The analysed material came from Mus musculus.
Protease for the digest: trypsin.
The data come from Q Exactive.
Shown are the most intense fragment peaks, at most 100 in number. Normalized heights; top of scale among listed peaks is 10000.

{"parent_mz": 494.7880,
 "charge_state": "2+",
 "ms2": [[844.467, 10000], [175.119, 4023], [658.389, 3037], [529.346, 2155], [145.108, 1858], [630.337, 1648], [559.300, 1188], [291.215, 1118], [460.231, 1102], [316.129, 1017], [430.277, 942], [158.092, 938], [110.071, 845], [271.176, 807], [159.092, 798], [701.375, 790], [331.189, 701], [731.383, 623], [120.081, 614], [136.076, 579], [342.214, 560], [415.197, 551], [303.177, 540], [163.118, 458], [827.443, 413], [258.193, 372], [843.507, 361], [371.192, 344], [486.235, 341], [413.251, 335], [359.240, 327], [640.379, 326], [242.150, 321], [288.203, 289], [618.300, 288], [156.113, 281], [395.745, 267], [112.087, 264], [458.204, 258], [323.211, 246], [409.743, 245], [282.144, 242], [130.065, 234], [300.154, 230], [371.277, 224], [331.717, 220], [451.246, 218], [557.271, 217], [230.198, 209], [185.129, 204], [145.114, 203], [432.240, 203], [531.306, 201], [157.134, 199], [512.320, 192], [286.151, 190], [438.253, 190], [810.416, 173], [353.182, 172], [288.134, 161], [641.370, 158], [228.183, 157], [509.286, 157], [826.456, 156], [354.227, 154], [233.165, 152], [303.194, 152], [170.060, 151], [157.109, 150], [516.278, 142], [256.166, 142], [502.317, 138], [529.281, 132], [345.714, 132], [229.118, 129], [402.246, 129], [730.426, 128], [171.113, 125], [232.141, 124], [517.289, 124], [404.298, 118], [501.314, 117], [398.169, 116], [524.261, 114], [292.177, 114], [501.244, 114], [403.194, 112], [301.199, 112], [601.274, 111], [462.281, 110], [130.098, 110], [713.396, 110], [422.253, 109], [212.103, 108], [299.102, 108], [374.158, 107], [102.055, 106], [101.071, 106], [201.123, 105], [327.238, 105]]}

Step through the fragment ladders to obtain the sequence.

Precursor m/z = 494.7880, charge = 2+, neutral mass = 987.561 Da.

For the y series, read from the C-terminus and start from water plus a proton (19.018):
y1 175.119: +156.101 = R
y2 288.203: +113.084 = L/I
y3 359.240: +71.037 = A
y4 430.277: +71.037 = A
y5 529.346: +99.069 = V
y6 658.389: +129.043 = E
The last y ion falls 330.18 short of MH+, which corresponds to W with the terminal +144.10

The b series goes from the N-terminus, and its starting value is a proton (1.007):
b1 331.189: +330.182 = W with the terminal +144.10
b2 460.231: +129.042 = E
b3 559.300: +99.069 = V
b4 630.337: +71.037 = A
b5 701.375: +71.038 = A
Delta (MH+ - H2O - last b): 269.18 = a gap consistent with L/I + R

The sequence assigned to this spectrum is (+144.10)-WEVAALR, and its computed mass is 987.562 Da. The masses do not tell L from I, so that choice is not read from the ladders.

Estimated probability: 99%
Fragment matches:
  102.06 imm(E)
  112.09 imm(R-NH3)
  145.11 cleaved tag
  157.11 y1-H2O
  157.13 int. AL-CO
  158.09 y1-NH3
  159.09 imm(W)
  171.11 int. VA
  175.12 y1
  185.13 int. AL
  201.12 int. EV-CO
  229.12 int. EV
  242.15 int. VAA
  256.17 int. AAL
  271.18 y2-NH3
  282.14 int. EVA-H2O
  288.20 y2
  300.15 int. EVA
  303.19 a1
  331.19 b1
  342.21 y3-NH3
  359.24 y3
  371.19 int. EVAA
  413.25 y4-NH3
  430.28 y4
  432.24 a2
  460.23 b2
  512.32 y5-NH3
  529.35 y5
  531.31 a3
  559.30 b3
  630.34 b4
  640.38 y6-H2O
  658.39 y6
  701.38 b5